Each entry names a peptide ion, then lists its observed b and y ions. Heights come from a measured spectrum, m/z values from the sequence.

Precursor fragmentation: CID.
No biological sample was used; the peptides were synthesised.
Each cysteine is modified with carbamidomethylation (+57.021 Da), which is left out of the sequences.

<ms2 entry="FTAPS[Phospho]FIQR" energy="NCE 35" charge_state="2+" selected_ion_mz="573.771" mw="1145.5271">
<productMz>175.12 249.12 303.18 320.16 365.67 414.19 416.26 417.21 449.71 500.24 563.33 730.33 731.28 827.38 844.36 898.42 972.42 999.47</productMz>
<relInt>6 19 18 6 14 78 8 5 100 10 7 32 5 97 2 34 3 3</relInt>
<label>"y1" "b2" "y2" "b3" "y5(2+)" "y6(2+)" "y3" "b4" "y7(2+)" "y8(2+)" "y4" "y5" "b6" "y6" "b7" "y7" "b8" "y8"</label>
</ms2>

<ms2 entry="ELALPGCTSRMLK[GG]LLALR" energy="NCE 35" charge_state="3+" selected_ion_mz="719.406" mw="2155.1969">
<productMz>243.13 314.17 359.24 427.26 472.32 585.41 657.91 816.96 827.55 865.48 899.49 922.02 935.01 940.63 957.54</productMz>
<relInt>2 2 2 2 2 2 2 3 1 100 1 3 1 2 7</relInt>
<label>"b2" "b3" "y3" "b4" "y4" "y5" "y10(2+)" "y13(2+)" "y6" "y14(2+)" "b15(2+)" "y15(2+)" "b16(2+)" "y7" "y16(2+)"</label>
</ms2>

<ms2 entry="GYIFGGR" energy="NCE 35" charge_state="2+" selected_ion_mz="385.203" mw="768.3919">
<productMz>175.12 221.09 232.14 275.16 289.16 334.18 356.69 436.23 481.24 538.27 549.31 595.29</productMz>
<relInt>2 42 2 23 39 62 2 100 18 2 79 1</relInt>
<label>"y1" "b2" "y2" "y5(2+)" "y3" "b3" "y6(2+)" "y4" "b4" "b5" "y5" "b6"</label>
</ms2>

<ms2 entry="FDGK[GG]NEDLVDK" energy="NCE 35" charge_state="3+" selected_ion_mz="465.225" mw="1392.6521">
<productMz>147.11 237.65 262.14 263.10 281.63 320.12 338.66 359.68 361.21 403.18 416.71 474.29 517.23 537.77 562.26 566.77 589.32 623.80 624.28 676.30 718.36 805.35 832.40 920.37</productMz>
<relInt>3 2 12 10 2 1 5 2 22 13 9 17 7 3 7 33 100 10 11 2 6 2 3 1</relInt>
<label>"y1" "y4(2+)" "y2" "b2" "b4(2+)" "b3" "b5(2+)" "y6(2+)" "y3" "b6(2+)" "y7(2+)" "y4" "b8(2+)" "y8(2+)" "b4" "b9(2+)" "y5" "y10(2+)" "b10(2+)" "b5" "y6" "b6" "y7" "b7"</label>
</ms2>

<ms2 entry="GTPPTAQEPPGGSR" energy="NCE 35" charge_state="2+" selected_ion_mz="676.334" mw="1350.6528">
<productMz>570.30 597.30 653.33 699.34 782.37 827.40 1096.54</productMz>
<relInt>7 100 1 2 4 2 2</relInt>
<label>"y6" "y12(2+)" "b7" "y7" "b8" "y8" "y11"</label>
</ms2>

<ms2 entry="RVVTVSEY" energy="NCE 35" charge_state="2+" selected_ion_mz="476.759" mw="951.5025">
<productMz>182.08 228.65 278.18 311.12 355.25 386.22 398.16 456.29 497.22 555.36 598.27 642.39 771.44</productMz>
<relInt>52 27 3 7 9 10 31 4 3 46 6 17 100</relInt>
<label>"y1" "b4(2+)" "b5(2+)" "y2" "b3" "b7(2+)" "y3" "b4" "y4" "b5" "y5" "b6" "b7"</label>
</ms2>

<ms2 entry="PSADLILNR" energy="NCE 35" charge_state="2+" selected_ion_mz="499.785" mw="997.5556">
<productMz>175.12 185.09 256.13 258.17 289.16 371.16 372.22 402.25 407.74 451.26 484.24 515.33 597.32 628.41 710.41 743.44 814.48 824.45 901.51</productMz>
<relInt>13 26 13 3 23 62 10 100 6 23 71 82 35 78 17 45 90 5 68</relInt>
<label>"y1" "b2" "b3" "y4(2+)" "y2" "b4" "y6(2+)" "y3" "y7(2+)" "y8(2+)" "b5" "y4" "b6" "y5" "b7" "y6" "y7" "b8" "y8"</label>
</ms2>

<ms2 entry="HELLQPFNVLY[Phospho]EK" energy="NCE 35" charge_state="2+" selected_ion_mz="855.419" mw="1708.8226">
<productMz>267.11 276.16 359.70 380.19 490.25 493.28 519.19 539.79 545.25 596.33 609.28 621.34 632.27 717.84 718.39 722.37 731.34 782.37 786.89 845.38 865.46 979.50 992.45 1078.57 1089.50 1191.65 1217.56 1330.64 1434.68 1443.73 1563.72</productMz>
<relInt>9 3 3 9 1 16 15 2 2 21 1 54 14 3 3 2 5 4 7 10 2 9 7 13 100 13 2 18 5 20 4</relInt>
<label>"b2" "y2" "b6(2+)" "b3" "b8(2+)" "b4" "y3" "b9(2+)" "y8(2+)" "b10(2+)" "y9(2+)" "b5" "y4" "b11(2+)" "b6" "y11(2+)" "y5" "b12(2+)" "y12(2+)" "y6" "b7" "b8" "y7" "b9" "y8" "b10" "y9" "y10" "b11" "y11" "b12"</label>
</ms2>

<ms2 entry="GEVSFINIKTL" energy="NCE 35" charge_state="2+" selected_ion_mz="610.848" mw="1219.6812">
<productMz>187.07 233.15 286.14 361.24 373.17 468.28 474.33 494.78 517.82 520.24 545.30 582.34 588.37 633.32 701.46 747.37 848.52 860.45 935.56 988.55 1034.62 1089.59</productMz>
<relInt>11 59 16 100 11 4 24 6 43 18 71 10 94 30 58 14 33 98 59 72 13 23</relInt>
<label>"b2" "y2" "b3" "y3" "b4" "y8(2+)" "y4" "b9(2+)" "y9(2+)" "b5" "b10(2+)" "y10(2+)" "y5" "b6" "y6" "b7" "y7" "b8" "y8" "b9" "y9" "b10"</label>
</ms2>

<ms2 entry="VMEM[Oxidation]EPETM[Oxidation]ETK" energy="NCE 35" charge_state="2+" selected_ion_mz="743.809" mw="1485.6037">
<productMz>231.12 248.16 360.16 377.20 426.19 507.19 524.24 564.23 625.29 628.75 636.24 694.27 733.29 754.33 851.38 862.33 963.38 980.42 1110.42 1127.46 1239.46 1256.50 1340.51</productMz>
<relInt>3 3 5 4 6 8 7 4 13 16 25 18 1 2 100 4 5 25 4 16 6 12 2</relInt>
<label>"b2" "y2" "b3" "y3" "y7(2+)" "b4" "y4" "y9(2+)" "y5" "y10(2+)" "b5" "y11(2+)" "b6" "y6" "y7" "b7" "b8" "y8" "b9" "y9" "b10" "y10" "b11"</label>
</ms2>

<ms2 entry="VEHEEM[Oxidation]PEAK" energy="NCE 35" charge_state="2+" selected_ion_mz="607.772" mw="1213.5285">
<productMz>218.15 296.14 366.18 425.19 444.25 493.72 495.22 558.24 591.28 624.26 720.32 771.30 849.37 986.42 997.39 1068.43</productMz>
<relInt>5 1 7 2 11 100 17 8 40 7 21 19 19 13 3 9</relInt>
<label>"y2" "y5(2+)" "b3" "y7(2+)" "y4" "y8(2+)" "b4" "y9(2+)" "y5" "b5" "y6" "b6" "y7" "y8" "b8" "b9"</label>
</ms2>

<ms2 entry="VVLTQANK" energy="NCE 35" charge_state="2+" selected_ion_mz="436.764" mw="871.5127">
<productMz>199.14 261.16 312.23 332.19 337.70 413.28 460.25 541.33 561.30 612.37 674.38 726.41 773.45</productMz>
<relInt>30 2 7 2 6 3 3 3 17 2 100 2 3</relInt>
<label>"b2" "y2" "b3" "y3" "y6(2+)" "b4" "y4" "b5" "y5" "b6" "y6" "b7" "y7"</label>
</ms2>